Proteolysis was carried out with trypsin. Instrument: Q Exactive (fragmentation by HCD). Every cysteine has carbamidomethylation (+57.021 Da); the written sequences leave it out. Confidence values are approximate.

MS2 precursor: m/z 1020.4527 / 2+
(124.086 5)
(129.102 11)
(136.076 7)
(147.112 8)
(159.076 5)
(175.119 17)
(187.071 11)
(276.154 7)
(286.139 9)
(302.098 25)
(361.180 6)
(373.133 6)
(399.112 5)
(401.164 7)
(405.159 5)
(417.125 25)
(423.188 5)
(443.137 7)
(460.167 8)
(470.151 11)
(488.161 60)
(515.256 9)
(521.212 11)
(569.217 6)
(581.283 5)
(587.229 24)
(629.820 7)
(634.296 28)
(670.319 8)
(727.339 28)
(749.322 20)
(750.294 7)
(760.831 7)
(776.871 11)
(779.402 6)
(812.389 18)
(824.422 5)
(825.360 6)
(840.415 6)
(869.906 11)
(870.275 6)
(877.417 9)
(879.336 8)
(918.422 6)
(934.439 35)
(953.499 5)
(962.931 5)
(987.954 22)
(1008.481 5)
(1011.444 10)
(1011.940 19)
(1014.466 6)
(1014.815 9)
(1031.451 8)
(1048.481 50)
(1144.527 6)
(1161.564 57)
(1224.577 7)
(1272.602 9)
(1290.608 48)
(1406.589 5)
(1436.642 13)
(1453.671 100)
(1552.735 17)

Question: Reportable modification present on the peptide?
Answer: None to report.

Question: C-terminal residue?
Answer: Residue: arginine (R).

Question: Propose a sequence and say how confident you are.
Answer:
1. DADDAVYELNGKDLCGER, very strong, 99%

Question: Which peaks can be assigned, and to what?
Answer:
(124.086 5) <n/a>
(129.102 11) <n/a>
(136.076 7) <imm Y>
(147.112 8) <n/a>
(159.076 5) <a2>
(175.119 17) <y1>
(187.071 11) <b2>
(276.154 7) <n/a>
(286.139 9) <int. DAV>
(302.098 25) <b3>
(361.180 6) <y3>
(373.133 6) <int. ADDA>
(399.112 5) <b4-H2O>
(401.164 7) <int. DDAV>
(405.159 5) <n/a>
(417.125 25) <b4>
(423.188 5) <n/a>
(443.137 7) <n/a>
(460.167 8) <a5>
(470.151 11) <b5-H2O>
(488.161 60) <b5>
(515.256 9) <n/a>
(521.212 11) <y4>
(569.217 6) <b6-H2O>
(581.283 5) <y10++>
(587.229 24) <b6>
(629.820 7) <n/a>
(634.296 28) <y5>
(670.319 8) <n/a>
(727.339 28) <y12++>
(749.322 20) <y6>
(750.294 7) <b7>
(760.831 7) <n/a>
(776.871 11) <y13++>
(779.402 6) <n/a>
(812.389 18) <y14++>
(824.422 5) <n/a>
(825.360 6) <n/a>
(840.415 6) <n/a>
(869.906 11) <y15++>
(870.275 6) <n/a>
(877.417 9) <y7>
(879.336 8) <b8>
(918.422 6) <n/a>
(934.439 35) <y8>
(953.499 5) <n/a>
(962.931 5) <y17++>
(987.954 22) <n/a>
(1008.481 5) <n/a>
(1011.444 10) <precursor-H2O++>
(1011.940 19) <precursor-NH3++>
(1014.466 6) <n/a>
(1014.815 9) <n/a>
(1031.451 8) <y9-NH3>
(1048.481 50) <y9>
(1144.527 6) <n/a>
(1161.564 57) <y10>
(1224.577 7) <n/a>
(1272.602 9) <y11-H2O>
(1290.608 48) <y11>
(1406.589 5) <n/a>
(1436.642 13) <y12-NH3>
(1453.671 100) <y12>
(1552.735 17) <y13>

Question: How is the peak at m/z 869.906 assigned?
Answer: mz=869.906; ion=y15++; description=the last 15 residues (DAVYELNGKDLCGER), charge 2+